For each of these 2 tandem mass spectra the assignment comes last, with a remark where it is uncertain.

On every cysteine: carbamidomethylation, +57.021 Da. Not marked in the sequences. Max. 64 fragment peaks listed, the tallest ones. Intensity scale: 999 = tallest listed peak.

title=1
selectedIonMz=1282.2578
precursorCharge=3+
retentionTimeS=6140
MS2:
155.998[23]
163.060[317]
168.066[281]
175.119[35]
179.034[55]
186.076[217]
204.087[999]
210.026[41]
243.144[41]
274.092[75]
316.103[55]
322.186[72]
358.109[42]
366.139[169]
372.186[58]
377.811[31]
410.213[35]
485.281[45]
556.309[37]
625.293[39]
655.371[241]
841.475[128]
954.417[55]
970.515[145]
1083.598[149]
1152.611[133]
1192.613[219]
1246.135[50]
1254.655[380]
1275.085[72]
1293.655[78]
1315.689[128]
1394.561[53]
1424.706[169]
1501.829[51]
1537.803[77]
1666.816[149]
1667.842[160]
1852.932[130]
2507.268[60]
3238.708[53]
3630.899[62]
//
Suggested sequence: unidentified

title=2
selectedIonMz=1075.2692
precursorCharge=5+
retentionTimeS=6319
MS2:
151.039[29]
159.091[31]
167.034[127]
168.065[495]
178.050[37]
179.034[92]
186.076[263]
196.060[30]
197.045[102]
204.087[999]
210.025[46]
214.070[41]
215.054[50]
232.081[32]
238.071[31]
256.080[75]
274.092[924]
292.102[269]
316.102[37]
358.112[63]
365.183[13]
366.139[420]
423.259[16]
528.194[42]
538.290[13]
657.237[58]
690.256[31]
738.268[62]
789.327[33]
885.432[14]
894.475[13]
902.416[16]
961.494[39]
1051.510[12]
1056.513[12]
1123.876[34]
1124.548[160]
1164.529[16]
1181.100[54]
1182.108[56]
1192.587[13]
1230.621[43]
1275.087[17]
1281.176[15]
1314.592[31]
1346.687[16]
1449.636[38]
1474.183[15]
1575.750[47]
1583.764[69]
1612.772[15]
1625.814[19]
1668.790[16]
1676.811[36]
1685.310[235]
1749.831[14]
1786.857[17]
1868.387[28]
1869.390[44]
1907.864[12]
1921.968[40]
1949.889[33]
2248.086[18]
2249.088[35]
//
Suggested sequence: GN(+2204.77)SSMMVVLPNDGKMEHVEAFINKDYLK with an M+1 precursor 90%
Chemical formula: C222H356N42O104S3
Calculated mass: 5370.3022 Da
Fragment ions:
* 168.065 = HexNAc-2H2O
* 186.076 = HexNAc-H2O
* 204.087 = HexNAc
* 274.092 = NeuAc-H2O
* 292.102 = NeuAc
* 366.139 = HexHexNAc
* 423.259 = y3
* 528.194 = Hex2HexNAc
* 538.290 = y4
* 657.237 = HexHexNAcNeuAc
* 690.256 = b7-NH3
* 789.327 = b8-NH3
* 902.416 = b9-NH3
* 961.494 = y16 2+
* 1123.876 = Y1 3+
* 1124.548 = y19 2+
* 1181.100 = y20 2+
* 1230.621 = y21 2+
* 1583.764 = Y0 2+
* 1685.310 = Y1 2+
* 1786.857 = Y2 2+
* 1921.968 = y16
* 2248.086 = y19
* 2249.088 = y19 isotope

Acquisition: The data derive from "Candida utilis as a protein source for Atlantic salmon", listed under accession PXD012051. The sample under study is from Salmo salar. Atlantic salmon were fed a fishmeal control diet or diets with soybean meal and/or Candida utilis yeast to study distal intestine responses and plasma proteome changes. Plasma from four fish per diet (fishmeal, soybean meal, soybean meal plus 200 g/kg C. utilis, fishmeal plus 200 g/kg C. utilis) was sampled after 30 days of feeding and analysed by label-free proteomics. The sample: material: blood plasma. The peptides come from proteins digested with trypsin. The mass spectrometer was Q Exactive.